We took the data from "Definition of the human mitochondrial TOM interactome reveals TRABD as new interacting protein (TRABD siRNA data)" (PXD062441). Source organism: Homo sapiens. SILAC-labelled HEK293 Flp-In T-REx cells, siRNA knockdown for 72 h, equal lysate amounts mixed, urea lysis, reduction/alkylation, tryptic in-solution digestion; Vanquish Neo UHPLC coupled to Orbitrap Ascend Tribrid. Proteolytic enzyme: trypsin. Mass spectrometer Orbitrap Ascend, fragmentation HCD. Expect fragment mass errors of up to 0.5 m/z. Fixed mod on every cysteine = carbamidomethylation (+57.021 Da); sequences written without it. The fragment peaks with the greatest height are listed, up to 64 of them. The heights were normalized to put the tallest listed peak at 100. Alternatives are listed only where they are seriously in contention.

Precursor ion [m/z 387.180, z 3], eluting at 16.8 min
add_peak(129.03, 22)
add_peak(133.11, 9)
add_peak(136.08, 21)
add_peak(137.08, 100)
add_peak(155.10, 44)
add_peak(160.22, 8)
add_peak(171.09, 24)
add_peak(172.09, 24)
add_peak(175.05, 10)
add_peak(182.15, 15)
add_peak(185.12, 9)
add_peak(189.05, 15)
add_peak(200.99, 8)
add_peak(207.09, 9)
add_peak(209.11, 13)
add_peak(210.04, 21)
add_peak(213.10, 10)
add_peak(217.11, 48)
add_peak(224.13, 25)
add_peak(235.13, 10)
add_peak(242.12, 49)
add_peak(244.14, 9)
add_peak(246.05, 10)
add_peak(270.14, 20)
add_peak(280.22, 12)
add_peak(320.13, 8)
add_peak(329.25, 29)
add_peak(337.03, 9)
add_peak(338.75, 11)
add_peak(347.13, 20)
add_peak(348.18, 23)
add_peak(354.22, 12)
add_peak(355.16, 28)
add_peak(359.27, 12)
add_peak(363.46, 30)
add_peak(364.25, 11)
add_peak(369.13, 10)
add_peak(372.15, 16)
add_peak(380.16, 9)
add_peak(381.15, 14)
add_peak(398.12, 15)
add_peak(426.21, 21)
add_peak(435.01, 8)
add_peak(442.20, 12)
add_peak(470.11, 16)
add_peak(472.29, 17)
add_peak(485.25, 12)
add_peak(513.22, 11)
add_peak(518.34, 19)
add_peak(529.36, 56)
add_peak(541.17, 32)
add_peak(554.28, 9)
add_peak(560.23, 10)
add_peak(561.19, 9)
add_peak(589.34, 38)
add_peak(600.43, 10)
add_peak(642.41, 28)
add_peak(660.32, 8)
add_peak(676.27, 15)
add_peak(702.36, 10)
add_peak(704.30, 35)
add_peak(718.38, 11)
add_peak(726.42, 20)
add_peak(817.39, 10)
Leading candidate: TDGCHAYLSK(+8.01)
Confidence: 99%
Other possibilities: none
Molecular formula: C42[13C]6H74N12[15N]2O17S | Bond coverage: 7 of 9 | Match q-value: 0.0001 | Protein: Adenylyl cyclase-associated protein 1 (CAP1, Q01518) | Location: 413-422 | Species: Homo sapiens | Precursor neutral mass: 1158.518 Da | Order taken from the database: T1-D2, G3-C4
Peak identities:
| m/z | ion |
|---|---|
| 136.08 | Y immonium |
| 137.08 | y1-H2O |
| 155.10 | y1 |
| 189.05 | a2 |
| 217.11 | b2 |
| 224.13 | y2-H2O |
| 242.12 | y2 |
| 355.16 | y3 |
| 472.29 | y8^2 |
| 518.34 | y4 |
| 589.34 | y5 |
| 726.42 | y6 |